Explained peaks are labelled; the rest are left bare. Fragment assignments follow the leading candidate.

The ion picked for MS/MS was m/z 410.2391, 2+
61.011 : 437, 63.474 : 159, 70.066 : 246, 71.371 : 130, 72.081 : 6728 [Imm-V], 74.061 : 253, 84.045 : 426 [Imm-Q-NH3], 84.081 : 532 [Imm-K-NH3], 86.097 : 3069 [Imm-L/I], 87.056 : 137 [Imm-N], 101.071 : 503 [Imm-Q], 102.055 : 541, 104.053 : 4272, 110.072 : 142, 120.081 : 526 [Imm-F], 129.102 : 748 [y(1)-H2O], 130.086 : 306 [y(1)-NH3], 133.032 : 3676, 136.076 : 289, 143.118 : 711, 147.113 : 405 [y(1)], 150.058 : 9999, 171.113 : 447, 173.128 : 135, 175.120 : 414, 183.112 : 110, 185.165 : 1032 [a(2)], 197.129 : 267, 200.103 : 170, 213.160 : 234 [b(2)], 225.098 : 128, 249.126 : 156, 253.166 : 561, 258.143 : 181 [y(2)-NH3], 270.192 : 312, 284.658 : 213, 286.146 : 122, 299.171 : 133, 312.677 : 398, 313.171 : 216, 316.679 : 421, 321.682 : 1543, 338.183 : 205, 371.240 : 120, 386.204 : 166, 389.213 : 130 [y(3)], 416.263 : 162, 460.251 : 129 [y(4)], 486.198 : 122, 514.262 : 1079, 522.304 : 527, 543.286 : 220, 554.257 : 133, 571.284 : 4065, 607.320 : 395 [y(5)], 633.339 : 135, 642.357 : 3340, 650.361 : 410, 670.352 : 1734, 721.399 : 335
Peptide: IVFANQK
How sure: 95%
Alternatives: nothing close
Mods: none; Chemical formula: C38H62N10O10; Monoisotopic mass: 818.4650 Da; Precursor error: -1.7 ppm; Cleavages seen: 4 of 6; Organism: Segatella baroniae; Neutral mass: 818.464 Da

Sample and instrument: The sample under study is from Segatella baroniae B14. Sample details: strain: B14; material: cells; medium: M2-B. Enzyme: trypsin. Instrument: Q Exactive HF, HCD.